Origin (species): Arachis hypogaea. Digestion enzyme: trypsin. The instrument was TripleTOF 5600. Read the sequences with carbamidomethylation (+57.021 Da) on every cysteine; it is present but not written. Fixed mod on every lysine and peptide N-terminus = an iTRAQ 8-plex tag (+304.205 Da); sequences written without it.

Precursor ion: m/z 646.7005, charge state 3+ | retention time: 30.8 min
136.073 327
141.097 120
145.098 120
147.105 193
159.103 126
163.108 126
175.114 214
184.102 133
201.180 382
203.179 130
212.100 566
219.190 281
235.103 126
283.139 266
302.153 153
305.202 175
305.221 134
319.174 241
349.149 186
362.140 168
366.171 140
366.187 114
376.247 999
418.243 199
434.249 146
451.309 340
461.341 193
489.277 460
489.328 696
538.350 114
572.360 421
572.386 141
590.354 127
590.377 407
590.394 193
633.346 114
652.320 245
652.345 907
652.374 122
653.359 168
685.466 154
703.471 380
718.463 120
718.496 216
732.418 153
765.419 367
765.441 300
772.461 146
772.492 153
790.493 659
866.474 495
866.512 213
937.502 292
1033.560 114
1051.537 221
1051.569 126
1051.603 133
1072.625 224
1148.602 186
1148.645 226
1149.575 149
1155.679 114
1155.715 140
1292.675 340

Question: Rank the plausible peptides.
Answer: AITLSPNATLYAVGSR [0.99]

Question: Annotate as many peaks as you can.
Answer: 136.073 Y immonium | 283.139 internal-PNA | 319.174 y(3) | 376.247 b(1) | 418.243 y(4) | 461.341 a(2) | 489.277 y(5) | 489.328 b(2) | 572.360 b(3)-H2O | 590.377 b(3) | 652.345 y(6) | 685.466 b(4)-H2O | 703.471 b(4) | 765.419 y(7) | 772.492 b(5)-H2O | 790.493 b(5) | 866.474 y(8) | 937.502 y(9) | 1033.560 y(10)-H2O | 1051.569 y(10) | 1072.625 b(8) | 1148.602 y(11) | 1155.679 b(9)-H2O

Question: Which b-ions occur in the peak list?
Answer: b1, b2, b3, b4, b5 and b8.

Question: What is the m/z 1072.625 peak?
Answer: Ion b(8) is the peak at m/z 1072.625: the first 8 residues (AITLSPNA), charge 1+.